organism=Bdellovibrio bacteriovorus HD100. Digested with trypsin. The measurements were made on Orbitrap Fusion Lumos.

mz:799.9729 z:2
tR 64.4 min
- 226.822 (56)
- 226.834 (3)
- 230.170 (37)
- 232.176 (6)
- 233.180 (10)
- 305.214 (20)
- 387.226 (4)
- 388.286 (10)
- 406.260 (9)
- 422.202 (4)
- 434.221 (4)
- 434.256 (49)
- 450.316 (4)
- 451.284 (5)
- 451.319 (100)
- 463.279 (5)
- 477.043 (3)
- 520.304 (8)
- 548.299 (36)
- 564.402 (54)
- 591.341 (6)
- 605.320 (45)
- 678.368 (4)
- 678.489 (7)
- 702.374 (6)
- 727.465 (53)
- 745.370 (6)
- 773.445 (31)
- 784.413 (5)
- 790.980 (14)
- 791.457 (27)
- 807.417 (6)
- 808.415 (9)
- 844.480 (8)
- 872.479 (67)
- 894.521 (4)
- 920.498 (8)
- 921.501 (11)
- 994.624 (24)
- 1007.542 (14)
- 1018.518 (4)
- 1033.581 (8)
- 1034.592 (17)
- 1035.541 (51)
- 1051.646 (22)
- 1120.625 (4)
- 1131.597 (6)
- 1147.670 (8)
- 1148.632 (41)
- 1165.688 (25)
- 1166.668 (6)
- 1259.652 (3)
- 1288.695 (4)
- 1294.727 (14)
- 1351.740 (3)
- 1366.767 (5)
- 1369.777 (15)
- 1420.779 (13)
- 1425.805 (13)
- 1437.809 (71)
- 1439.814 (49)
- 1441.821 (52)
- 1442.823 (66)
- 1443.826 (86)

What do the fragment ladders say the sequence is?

The precursor m/z of 799.9729 at charge 2+ translates to a neutral mass of 1597.931 Da.

For the y series, read from the C-terminus and start from water plus a proton (19.018):
y1 451.319: +432.301 = K(+304.21)
y2 564.402: +113.083 = L/I
y3 727.465: +163.063 = Y
y? 994.624: +267.159 = a gap that this step does not resolve
y? 1051.646: +57.022 = G
y? 1165.688: +114.042 = N
Step from the final y ion to the whole peptide (MH+): 433.25 = E with the terminal +304.21

b ions, from the N-terminus, starting at a proton (1.007):
b1 434.256: +433.249 = E with the terminal +304.21
b2 548.299: +114.043 = N
b3 605.320: +57.021 = G
b4 702.374: +97.054 = P
b6 872.479: +170.105 = possibly A + V, or G + L/I
b7 1035.541: +163.062 = Y
b8 1148.632: +113.091 = L/I
MH+ - H2O - last b ion: 432.30 = K(+304.21)

Combined: [TMTpro]-ENGP(170.105 Da)YLK[TMTpro]. These steps give only the mass of each gap. L = Leu or Ile.

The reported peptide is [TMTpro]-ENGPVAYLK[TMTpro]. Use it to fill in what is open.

The gap of 170.105 is VA, calculated 170.106.
The whole peptide comes to 1597.932 Da, against 1597.931 measured.

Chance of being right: 99%
Fragment annotation: y1 = 451.319, y2 = 564.402, y3 = 727.465, y6 = 994.624, y7 = 1051.646, y8 = 1165.688, b1 = 434.256, b2 = 548.299, b3 = 605.320, b4 = 702.374, b6 = 872.479, b7 = 1035.541, b8 = 1148.632, b5-NH3 = 784.413, b7-NH3 = 1018.518, b8-NH3 = 1131.597, a1 = 406.260, a2 = 520.304, a6 = 844.480, a7 = 1007.542, a8 = 1120.625, precursor-NH3++ = 791.457, tag ion = 305.214
Further peaks fit a co-eluting peptide: [TMTpro]-GTQSELLIK[TMTpro] (2+, m/z 798.99): b2 = 463.279, b3 = 591.341, b4 = 678.368, b5 = 807.417, b6 = 920.498, b7 = 1033.581